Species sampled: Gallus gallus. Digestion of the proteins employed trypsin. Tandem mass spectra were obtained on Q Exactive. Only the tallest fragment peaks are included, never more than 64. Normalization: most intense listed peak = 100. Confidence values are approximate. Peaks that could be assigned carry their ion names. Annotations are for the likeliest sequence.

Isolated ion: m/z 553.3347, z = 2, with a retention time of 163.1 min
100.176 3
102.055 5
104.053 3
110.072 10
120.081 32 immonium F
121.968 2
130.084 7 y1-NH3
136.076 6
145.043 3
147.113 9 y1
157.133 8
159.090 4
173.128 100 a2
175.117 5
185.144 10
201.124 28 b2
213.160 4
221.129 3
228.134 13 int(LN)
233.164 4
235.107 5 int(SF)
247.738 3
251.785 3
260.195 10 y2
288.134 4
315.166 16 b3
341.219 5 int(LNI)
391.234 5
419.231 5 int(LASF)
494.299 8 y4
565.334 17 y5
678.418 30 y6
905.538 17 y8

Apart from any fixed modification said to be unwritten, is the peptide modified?
No modifications to list.

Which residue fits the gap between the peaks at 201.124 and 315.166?
A residue mass of 114.043, that of asparagine (N), matches the observed gap of 114.042.

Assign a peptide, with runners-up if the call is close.
SLNILASFLK (confidence 0.99)